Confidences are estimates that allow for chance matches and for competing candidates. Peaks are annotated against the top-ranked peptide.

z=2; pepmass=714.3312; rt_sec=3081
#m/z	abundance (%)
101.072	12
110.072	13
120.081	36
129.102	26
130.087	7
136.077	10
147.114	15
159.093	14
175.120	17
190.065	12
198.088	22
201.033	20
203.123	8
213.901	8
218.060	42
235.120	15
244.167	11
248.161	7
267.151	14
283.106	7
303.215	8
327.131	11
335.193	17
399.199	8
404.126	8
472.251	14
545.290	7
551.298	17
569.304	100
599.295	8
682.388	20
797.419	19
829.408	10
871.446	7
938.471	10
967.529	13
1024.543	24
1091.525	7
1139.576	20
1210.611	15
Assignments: {"569.304": "y5", "218.060": "b2", "129.102": "y1-H2O", "1024.543": "y10", "1139.576": "y11", "682.388": "y6", "797.419": "y7", "335.193": "y3", "551.298": "y5-H2O", "1210.611": "y12", "235.120": "int(PH)", "147.114": "y1", "472.251": "y4", "110.072": "imm. H", "967.529": "y9", "190.065": "a2", "404.126": "b4", "248.161": "y2", "130.087": "y1-NH3"}
Candidate: GC(cam)ADGGIDIPHSTK
How sure: very strong
Modified residues: carbamidomethylation on C2; Source protein: Large ribosomal subunit protein uL18 (DPMN_151457, A0A9D4J6Z2); Residues: 165-178; Order not shown by the fragments: G1-C2, G6-I7

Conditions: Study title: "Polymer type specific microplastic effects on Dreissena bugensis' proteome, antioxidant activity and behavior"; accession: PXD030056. The sample was sourced from Dreissena rostriformis bugensis. Peptides were generated by digestion with trypsin. What were the spectra measured on? Q Exactive HF-X.